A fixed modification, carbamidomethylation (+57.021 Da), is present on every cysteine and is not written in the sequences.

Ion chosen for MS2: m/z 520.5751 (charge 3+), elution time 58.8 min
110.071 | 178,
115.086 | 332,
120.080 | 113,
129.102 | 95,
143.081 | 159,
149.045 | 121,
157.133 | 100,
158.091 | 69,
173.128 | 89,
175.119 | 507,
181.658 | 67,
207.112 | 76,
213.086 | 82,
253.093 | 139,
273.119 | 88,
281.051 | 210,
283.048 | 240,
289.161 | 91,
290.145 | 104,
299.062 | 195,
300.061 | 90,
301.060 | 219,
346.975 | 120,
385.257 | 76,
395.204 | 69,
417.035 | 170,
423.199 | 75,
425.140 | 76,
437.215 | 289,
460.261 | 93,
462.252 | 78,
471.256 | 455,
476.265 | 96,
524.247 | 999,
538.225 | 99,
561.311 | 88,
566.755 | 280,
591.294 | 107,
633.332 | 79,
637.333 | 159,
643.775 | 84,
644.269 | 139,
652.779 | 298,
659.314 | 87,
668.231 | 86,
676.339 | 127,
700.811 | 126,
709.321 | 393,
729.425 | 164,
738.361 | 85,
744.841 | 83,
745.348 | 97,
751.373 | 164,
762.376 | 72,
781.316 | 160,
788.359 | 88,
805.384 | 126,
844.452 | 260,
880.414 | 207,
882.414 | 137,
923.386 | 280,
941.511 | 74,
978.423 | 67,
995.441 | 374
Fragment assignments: 524.247 = y4+, 175.119 = y1+, 709.321 = y12++, 995.441 = y8+, 115.086 = a2+, 652.779 = y11++, 437.215 = y3+, 566.755 = y9++, 923.386 = b9+, 880.414 = y7+, 110.071 = imm(H), 751.373 = y6+, 143.081 = b2+, 637.333 = y5+, 644.269 = y11-NH3++, 253.093 = int. DH, 700.811 = y12-NH3++, 120.080 = imm(F), 290.145 = y2+, 745.348 = y13++ M+1, 273.119 = y2-NH3+, 643.775 = y11-H2O++, 744.841 = y13++, 425.140 = int. GDHD, 423.199 = int. LGDH, 158.091 = y1-NH3+, 978.423 = y8-NH3+
Call: AALGDHDENISFDR
Assignment confidence: firm
Modifications: none; Elemental formula: C65H98N20O25; Calculated mass: 1558.7012 Da; Intensity explained: 56%; Bond coverage: 12 of 13; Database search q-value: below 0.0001; Protein: Phosphoribosylaminoimidazole-succinocarboxamide synthase (purC, P9WHN1); Protein positions: 146-159; Measured neutral mass: 1558.703 Da
Probable co-eluting peptide: VPDSSGLPLR (2+), giving 385.257 = y3+, 729.425 = y7+, 844.452 = y8+, 941.511 = y9+

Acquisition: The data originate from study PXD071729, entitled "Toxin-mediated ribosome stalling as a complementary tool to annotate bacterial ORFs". The sample was sourced from Mycobacterium tuberculosis H37Rv. Enzyme: trypsin. Spectrometer: Orbitrap Eclipse.